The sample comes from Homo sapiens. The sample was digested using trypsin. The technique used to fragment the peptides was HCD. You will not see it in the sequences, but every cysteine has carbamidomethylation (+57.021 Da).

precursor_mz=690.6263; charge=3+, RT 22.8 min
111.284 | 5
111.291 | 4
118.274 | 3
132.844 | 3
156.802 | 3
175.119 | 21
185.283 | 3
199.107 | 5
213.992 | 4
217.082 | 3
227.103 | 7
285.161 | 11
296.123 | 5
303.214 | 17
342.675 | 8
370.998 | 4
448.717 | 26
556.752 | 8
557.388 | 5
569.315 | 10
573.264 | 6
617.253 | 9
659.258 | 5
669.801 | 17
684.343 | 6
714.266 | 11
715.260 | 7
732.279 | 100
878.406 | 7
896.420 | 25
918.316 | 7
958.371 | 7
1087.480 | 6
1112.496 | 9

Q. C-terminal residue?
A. Arginine, R.

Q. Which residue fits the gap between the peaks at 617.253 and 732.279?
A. gap=115.026; residue=aspartate (D); residue mass=115.027

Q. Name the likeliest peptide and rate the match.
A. RESEDDPESEPDDHEKR (0.99)

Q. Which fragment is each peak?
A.
175.119 y1
303.214 y2
569.315 y4
285.161 y4++
684.343 y5
342.675 y5++
896.420 y7
448.717 y7++
1112.496 y9
556.752 y9++
669.801 y11++
617.253 b5
732.279 b6
958.371 b8
878.406 y7-H2O
714.266 b6-H2O
199.107 int PE-CO
217.082 int ES
227.103 int PE

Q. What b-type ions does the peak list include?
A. b5, b6 and b8.

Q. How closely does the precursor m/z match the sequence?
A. Compared with the calculated m/z (690.6263), the error amounts to 0.0 ppm.

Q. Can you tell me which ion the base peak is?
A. The peak at m/z 732.279 belongs to b6, i.e. the first 6 residues (RESEDD), charge 1+.

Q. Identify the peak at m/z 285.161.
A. The ion at m/z 285.161 is y4++, corresponding to the last 4 residues (HEKR), charge 2+.